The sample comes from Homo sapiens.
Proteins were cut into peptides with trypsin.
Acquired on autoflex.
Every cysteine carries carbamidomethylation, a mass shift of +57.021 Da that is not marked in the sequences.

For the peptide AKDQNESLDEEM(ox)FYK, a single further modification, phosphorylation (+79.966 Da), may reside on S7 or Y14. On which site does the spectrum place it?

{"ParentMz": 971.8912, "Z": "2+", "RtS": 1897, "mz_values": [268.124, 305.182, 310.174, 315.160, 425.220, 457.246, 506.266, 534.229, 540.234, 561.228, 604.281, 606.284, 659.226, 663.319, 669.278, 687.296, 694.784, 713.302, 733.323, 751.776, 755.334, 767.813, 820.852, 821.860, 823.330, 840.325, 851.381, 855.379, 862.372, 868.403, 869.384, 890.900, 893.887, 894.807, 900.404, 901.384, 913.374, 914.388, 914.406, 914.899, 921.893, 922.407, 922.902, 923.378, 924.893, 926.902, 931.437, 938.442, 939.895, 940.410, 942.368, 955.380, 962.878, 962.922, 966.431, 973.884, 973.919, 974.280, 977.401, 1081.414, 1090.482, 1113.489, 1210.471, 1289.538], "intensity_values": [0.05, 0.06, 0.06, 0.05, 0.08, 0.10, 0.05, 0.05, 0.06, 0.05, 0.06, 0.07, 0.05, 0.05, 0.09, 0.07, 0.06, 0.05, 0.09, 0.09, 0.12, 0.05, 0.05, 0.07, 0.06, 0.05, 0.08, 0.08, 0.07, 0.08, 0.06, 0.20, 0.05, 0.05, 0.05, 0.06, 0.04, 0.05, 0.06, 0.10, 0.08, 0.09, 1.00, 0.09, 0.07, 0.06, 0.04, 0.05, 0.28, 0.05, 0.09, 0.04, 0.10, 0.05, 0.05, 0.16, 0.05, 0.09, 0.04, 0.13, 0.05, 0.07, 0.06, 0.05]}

Fits S7, not Y14: y3 at 457.246, y5 at 733.323 and b9 at 1081.414. The modification is on S7: AKDQNES(ph)LDEEM(ox)FYK.

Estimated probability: 99%
Assigned peaks:
- prec-H3PO4 2+, 922.902
- prec-CH4SO 2+, 939.895
- b9, 1081.414
- b7-H3PO4, 755.334
- prec-H2O 2+, 962.878
- y3, 457.246
- y5, 733.323
- b6-NH3, 669.278
- b8-H3PO4, 868.403
- b4-H2O, 425.220
- y6, 862.372
- b5-NH3, 540.234
- y13-H3PO4 2+, 823.330
- b12-H3PO4 2+, 694.784
- y4, 604.281
- y2, 310.174
- b10, 1210.471
- b3, 315.160
- y8, 1090.482
- y7, 977.401